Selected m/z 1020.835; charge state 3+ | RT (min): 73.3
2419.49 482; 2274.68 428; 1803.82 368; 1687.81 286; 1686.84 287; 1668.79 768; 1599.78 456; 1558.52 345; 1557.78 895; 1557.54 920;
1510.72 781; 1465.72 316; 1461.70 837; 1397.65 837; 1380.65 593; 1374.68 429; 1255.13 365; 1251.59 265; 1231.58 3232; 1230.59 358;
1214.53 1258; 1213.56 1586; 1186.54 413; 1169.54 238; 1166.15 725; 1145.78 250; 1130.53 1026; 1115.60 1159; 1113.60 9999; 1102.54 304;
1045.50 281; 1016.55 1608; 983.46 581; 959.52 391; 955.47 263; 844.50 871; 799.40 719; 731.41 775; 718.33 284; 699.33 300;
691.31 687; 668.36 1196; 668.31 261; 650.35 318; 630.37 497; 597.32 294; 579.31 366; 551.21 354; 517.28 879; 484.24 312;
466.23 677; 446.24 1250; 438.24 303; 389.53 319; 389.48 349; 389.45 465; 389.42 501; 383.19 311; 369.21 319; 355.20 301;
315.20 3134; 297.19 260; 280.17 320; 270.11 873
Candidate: EGLNGDLFHFTPSLASC[Carbamidomethyl]TPGDITLAMPAK (very strong)
Modifications: carbamidomethylation on C17 | Molecular formula: C135H210N34O43S2 | Source protein: Pyridine nucleotide-disulfide oxidoreductase (FUT82_09305, A0A0B7GWH3) | Residues the ladder does not order: E1-L7, F8-H9, P12-A15, C17-T18, P27-K29
Peak assignments:
315.20: y3
446.24: y4
517.28: y5
630.37: y6
731.41: y7
844.50: y8
959.52: y9
1016.55: y10
1113.60: y11
1374.68: y13
1461.70: y14
699.33: b7
983.46: b9
1130.53: b10
1231.58: b11
1599.78: b15
297.19: y3-H2O
1213.56: b11-H2O
1214.53: b11-NH3
1397.65: b13-H2O
1510.72: b14-H2O
1668.79: b16-H2O
955.47: a9
1102.54: a10
270.11: int. PGD
369.21: int. PSLA
383.19: int. PGDI
484.24: int. PGDIT
597.32: int. PGDITL

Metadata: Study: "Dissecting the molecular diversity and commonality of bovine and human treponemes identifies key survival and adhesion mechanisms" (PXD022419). Conditions of this sample: organism: Treponema phagedenis; material: cell pellet. Proteolysis was carried out with trypsin. The instrument in this experiment was Q Exactive.